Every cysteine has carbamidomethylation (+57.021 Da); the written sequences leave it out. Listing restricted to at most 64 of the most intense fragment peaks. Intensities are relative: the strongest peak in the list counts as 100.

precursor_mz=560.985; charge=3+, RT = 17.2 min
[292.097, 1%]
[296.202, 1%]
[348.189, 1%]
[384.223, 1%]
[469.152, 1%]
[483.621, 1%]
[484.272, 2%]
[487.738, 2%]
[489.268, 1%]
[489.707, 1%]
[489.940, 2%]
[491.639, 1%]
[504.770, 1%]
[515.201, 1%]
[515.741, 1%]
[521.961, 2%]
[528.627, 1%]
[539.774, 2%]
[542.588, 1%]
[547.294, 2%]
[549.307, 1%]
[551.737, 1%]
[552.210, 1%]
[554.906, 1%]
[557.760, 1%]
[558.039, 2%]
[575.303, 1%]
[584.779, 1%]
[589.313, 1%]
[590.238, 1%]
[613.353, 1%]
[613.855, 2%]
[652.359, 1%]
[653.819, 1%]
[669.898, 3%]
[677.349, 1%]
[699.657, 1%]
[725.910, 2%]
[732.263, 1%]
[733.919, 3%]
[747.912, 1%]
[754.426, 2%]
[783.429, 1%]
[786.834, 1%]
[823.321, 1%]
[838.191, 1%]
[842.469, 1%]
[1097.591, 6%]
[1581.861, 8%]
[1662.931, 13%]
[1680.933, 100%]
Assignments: y8 (842.47); y11 (1097.59); y11^2 (549.31); y12^2 (613.35); y13^2 (669.90); y14^2 (733.92); y15 (1581.86); prec (1680.93); y12^2+i (613.86)
Hits: {"VDQLKPGTSGHTLTVK": 0.90}
PTMs: none
Protein match: Expressed protein (At2g33845, Q8RYC3)
Residues: 60-75
Precursor neutral mass: 1679.933 Da
Order taken from the database: P6-T8, S9-K16

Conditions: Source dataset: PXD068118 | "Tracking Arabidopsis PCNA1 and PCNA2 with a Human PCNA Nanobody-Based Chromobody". Taxonomy: Arabidopsis thaliana. The digestion used trypsin. For these measurements the instrument was timsTOF Pro 2.